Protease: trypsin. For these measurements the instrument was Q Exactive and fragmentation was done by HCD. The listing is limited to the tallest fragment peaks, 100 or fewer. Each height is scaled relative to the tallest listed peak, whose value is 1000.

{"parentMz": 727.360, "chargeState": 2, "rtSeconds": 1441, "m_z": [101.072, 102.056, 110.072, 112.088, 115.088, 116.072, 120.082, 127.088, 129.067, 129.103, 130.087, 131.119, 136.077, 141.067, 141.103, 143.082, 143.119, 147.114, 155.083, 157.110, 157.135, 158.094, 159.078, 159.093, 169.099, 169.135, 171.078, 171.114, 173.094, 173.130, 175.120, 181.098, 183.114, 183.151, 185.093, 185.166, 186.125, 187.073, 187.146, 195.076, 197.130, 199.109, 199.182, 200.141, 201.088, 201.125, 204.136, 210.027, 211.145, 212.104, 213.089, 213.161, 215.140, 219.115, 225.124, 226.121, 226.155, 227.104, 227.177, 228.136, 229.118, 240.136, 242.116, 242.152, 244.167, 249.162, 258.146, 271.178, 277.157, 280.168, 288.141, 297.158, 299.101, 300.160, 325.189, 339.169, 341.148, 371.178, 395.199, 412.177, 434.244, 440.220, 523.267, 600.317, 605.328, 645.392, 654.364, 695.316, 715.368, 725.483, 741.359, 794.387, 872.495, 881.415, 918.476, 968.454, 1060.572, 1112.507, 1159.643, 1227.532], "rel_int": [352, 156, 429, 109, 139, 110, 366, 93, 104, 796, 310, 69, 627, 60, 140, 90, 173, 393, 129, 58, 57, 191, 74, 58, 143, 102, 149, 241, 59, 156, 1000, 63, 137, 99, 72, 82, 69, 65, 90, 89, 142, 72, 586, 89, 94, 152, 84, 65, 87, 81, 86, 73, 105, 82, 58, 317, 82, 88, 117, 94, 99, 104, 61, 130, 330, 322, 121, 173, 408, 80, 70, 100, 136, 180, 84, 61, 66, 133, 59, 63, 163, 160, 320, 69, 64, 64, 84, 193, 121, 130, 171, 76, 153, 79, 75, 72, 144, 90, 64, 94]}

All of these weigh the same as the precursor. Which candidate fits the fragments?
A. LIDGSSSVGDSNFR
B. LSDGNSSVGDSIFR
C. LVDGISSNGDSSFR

A, sequence LIDGSSSVGDSNFR.

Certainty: firm
Fragment matches:
112.088  immonium R-NH3
120.082  immonium F
157.110  y1-H2O
158.094  y1-NH3
175.120  y1
199.182  a2
227.177  b2
523.267  y4
695.316  y6
794.387  y7
881.415  y8
968.454  y9
1112.507  y11
1227.532  y12